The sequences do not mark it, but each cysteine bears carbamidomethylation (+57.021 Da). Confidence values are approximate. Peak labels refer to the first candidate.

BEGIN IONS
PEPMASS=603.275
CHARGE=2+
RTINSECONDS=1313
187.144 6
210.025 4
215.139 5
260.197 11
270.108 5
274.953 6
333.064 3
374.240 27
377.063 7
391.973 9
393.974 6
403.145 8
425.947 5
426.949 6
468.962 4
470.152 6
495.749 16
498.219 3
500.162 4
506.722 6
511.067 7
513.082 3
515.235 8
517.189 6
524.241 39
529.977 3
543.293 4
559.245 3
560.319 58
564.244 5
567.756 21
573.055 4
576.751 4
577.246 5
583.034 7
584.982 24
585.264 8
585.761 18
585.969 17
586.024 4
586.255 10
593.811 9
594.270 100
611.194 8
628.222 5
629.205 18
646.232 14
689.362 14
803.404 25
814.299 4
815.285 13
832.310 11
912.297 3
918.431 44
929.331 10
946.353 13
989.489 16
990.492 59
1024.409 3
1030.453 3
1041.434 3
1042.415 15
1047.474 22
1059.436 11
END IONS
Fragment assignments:
260.20: y2 +LK
374.24: y3 +N
560.32: y4 +W
689.36: y5 +E
803.40: y6 +N
918.43: y7 +D
1047.47: y8 +E
524.24: y8²⁺
567.76: y9²⁺ +S
403.15: b4
517.19: b5 +N
646.23: b6 +E
832.31: b7 +W
946.35: b8 +N
1059.44: b9 +L
543.29: y4-NH3
1030.45: y8-NH3
515.24: y8-H2O²⁺
559.25: y9-NH3²⁺
270.11: b3-H2O
500.16: b5-NH3
628.22: b6-H2O
629.21: b6-NH3
814.30: b7-H2O
815.29: b7-NH3
929.33: b8-NH3
1041.43: b9-H2O
1042.42: b9-NH3
594.27: prec-H2O²⁺
Proposed peptide: ASEDNEWNLK (prob. 99%)
Modifications: none
Molecular formula: C51H76N14O20
Theoretical neutral mass: 1204.5360 Da
Matched intensity: 63%
Organism: Staphylococcus aureus
Order taken from the database: none

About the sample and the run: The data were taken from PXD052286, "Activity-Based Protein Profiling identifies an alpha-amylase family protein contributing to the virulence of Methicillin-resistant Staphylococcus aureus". The origin of the sample is Staphylococcus aureus. Sample details: strain: USA300 JE2; material: cells; medium: tryptic soy agar with 100 mM MgCl2; time: 24 h growth; extract: streptavidin enrichment of probe-labelled proteins. Digestion of the proteins employed trypsin. Spectra were recorded on LTQ Orbitrap using CID fragmentation.